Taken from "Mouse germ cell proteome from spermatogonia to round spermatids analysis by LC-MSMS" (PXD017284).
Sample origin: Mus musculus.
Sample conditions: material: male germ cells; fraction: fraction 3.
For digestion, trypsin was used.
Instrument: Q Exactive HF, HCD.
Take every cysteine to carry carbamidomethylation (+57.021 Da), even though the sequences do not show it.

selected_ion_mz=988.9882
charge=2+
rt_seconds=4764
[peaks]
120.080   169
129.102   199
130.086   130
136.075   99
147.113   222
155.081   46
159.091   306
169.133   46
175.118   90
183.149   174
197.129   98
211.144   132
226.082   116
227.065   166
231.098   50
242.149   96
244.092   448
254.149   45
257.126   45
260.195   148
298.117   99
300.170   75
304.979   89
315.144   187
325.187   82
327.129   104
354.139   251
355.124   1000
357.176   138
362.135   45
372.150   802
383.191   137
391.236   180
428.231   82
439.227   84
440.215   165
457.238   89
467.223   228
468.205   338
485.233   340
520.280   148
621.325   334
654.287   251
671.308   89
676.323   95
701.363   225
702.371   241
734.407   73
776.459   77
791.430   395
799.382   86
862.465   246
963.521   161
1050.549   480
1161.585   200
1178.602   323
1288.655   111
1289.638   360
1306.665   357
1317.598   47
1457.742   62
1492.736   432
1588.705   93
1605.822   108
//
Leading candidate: QDQLWQQSTAGLTEMLK
Match confidence: 0.99
Elemental formula: C85H137N23O29S
Monoisotopic mass: 1975.9673 Da
Mass error: -2.8 ppm
Explained intensity: 79%
Bonds covered: 15 of 16
Protein match: Midasin (Mdn1, A2ANY6)
Observed mass: 1975.962 Da
Identified fragments: 129.102: y1-18 | 130.086: y1-17 | 147.113: y1 | 159.091: imm W | 226.082: b2-18 | 227.065: b2-17 | 231.098: TE internal | 242.149: QL internal | 244.092: b2 | 257.126: QQ internal | 260.195: y2 | 300.170: LW internal | 315.144: WQ internal | 354.139: b3-18 | 355.124: b3-17 | 357.176: DQL internal | 362.135: TEM internal | 372.150: b3 | 391.236: y3 | 428.231: QLW internal | 457.238: a4 | 467.223: b4-18 | 468.205: b4-17 | 485.233: b4 | 520.280: y4 | 621.325: y5 | 654.287: b5-17 | 671.308: b5 | 734.407: y6 | 791.430: y7 | 862.465: y8 | 963.521: y9 | 1050.549: y10 | 1161.585: y11-17 | 1178.602: y11 | 1288.655: y12-18 | 1289.638: y12-17 | 1306.665: y12 | 1492.736: y13 | 1605.822: y14